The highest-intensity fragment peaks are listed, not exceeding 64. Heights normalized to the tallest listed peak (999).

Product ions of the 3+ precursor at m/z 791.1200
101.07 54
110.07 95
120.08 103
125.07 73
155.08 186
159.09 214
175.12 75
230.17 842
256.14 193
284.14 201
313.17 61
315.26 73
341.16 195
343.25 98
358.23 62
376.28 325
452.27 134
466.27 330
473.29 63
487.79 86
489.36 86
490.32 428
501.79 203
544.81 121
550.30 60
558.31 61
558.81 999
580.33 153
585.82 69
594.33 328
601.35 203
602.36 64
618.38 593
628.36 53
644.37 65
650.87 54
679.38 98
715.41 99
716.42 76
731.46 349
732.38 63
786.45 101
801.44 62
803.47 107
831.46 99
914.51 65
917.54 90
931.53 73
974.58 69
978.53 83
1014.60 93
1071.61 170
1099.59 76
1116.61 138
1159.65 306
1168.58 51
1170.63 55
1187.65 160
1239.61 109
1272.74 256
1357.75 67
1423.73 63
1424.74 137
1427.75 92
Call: [TMT6plex]-RQFAAQANAIGPWIQNK[TMT6plex], probability 0.99
PTMs: a TMT 6/10/11-plex tag on the N-terminus and a TMT 6/10/11-plex tag on K17; Chemical formula: C102[13C]8H173N29[15N]2O27; Matched intensity: 76%; Bonds covered: 12 of 16; Organism: Mus musculus; Neutral mass: 2370.338 Da; Order not fixed by the main ion series: R1-A5
Peaks accounted for:
mz,ion
101.07,imm. Q
120.08,imm. F
155.08,int GP
159.09,imm. W
230.17,intact tag
256.14,int PW-CO
284.14,int PW
341.16,int GPW
376.28,y(1)
466.27,b(6)++
473.29,y(2)-NH3
490.32,y(2)
501.79,b(7)++
550.30,b(8)-NH3++
558.81,b(8)++
585.82,b(9)-NH3++
594.33,b(9)++
601.35,y(3)-NH3
618.38,y(3)
644.37,b(3)-NH3
650.87,b(10)++
679.38,b(11)++
715.41,b(4)-NH3
731.46,y(4)
786.45,b(5)-NH3
803.47,b(5)
914.51,b(6)-NH3
917.54,y(5)
931.53,b(6)
1014.60,y(6)
1071.61,y(7)
1099.59,b(8)-NH3
1116.61,b(8)
1159.65,a(9)
1170.63,b(9)-NH3
1187.65,b(9)
1357.75,b(11)

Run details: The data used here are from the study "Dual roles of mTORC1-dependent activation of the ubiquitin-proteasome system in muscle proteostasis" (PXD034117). The sample analysed here came from Mus musculus. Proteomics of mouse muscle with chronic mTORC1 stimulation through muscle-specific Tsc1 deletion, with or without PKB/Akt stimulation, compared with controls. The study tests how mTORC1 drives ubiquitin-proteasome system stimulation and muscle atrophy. Recorded for this sample: material: skeletal muscle. Proteins were proteolysed with trypsin. Instrument: Q Exactive HF.